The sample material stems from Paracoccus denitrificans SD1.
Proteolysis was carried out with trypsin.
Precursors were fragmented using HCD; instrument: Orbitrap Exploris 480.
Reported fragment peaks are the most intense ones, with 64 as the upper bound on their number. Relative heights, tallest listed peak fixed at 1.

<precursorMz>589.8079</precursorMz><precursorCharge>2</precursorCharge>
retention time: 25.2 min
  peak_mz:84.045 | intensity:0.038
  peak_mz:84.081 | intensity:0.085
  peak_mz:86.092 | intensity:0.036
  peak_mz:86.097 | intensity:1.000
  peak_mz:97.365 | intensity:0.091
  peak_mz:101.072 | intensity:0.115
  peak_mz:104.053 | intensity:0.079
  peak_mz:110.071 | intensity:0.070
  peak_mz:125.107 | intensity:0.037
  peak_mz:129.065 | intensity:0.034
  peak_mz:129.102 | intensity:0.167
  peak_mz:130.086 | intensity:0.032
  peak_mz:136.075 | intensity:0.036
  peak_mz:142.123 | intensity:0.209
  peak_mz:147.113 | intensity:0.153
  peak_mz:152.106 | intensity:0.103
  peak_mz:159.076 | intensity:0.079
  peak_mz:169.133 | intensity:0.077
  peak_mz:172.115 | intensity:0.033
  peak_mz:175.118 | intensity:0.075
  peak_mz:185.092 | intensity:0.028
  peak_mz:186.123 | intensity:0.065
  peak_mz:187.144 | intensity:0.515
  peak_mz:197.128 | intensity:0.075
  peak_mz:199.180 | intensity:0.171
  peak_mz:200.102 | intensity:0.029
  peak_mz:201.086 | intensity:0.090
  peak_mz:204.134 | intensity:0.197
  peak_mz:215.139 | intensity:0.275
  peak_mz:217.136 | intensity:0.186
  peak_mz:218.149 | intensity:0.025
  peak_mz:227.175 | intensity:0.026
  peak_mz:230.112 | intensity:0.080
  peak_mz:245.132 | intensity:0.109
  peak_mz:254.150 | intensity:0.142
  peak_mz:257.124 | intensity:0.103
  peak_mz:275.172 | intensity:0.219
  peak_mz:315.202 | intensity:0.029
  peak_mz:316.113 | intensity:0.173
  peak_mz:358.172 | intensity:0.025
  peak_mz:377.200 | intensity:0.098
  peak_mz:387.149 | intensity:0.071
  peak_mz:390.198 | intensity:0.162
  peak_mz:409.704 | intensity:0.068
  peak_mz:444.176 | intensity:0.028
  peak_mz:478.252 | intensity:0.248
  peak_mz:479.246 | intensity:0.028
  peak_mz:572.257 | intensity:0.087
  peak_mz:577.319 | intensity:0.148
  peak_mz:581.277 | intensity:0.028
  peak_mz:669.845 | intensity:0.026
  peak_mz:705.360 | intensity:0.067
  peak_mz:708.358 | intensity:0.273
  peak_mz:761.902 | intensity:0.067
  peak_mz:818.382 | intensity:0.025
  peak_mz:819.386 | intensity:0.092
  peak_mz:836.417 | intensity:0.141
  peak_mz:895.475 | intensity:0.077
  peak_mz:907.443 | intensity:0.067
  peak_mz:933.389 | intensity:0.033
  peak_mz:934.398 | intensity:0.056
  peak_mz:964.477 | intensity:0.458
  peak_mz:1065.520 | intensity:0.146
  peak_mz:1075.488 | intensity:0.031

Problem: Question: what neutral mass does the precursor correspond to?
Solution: Mass (neutral) 1177.601 Da, computed as (m/z − 1.00728) × 2.

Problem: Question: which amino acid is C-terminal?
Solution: Lysine (K)

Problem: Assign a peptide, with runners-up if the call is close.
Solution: LTGAQMVTTEK - firm, 99%

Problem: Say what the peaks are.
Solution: 147.113 (y1); 377.200 (y3); 478.252 (y4); 577.319 (y5); 708.358 (y6); 836.417 (y7); 964.477 (y9); 1065.520 (y10); 215.139 (b2); 129.102 (y1-H2O); 130.086 (y1-NH3); 819.386 (y7-NH3); 409.704 (y7-H2O^2); 197.128 (b2-H2O); 254.150 (b3-H2O); 187.144 (a2); 129.065 (internal GA); 159.076 (internal TG); 200.102 (internal AQ); 230.112 (internal TGA); 257.124 (internal GAQ); 358.172 (internal TGAQ); 84.045 (immonium E-H2O); 84.081 (immonium K-NH3); 86.097 (immonium L/I); 101.072 (immonium Q); 104.053 (immonium M)

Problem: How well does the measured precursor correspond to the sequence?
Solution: Error in ppm: 0.0 (calculated m/z 589.8079).

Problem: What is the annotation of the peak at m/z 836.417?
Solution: The ion observed at m/z 836.417 is y7. It represents the last 7 residues (QMVTTEK), charge 1+.

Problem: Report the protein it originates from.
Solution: Tetraacyldisaccharide 4'-kinase (lpxK, A1B3U2), residues 282 to 292.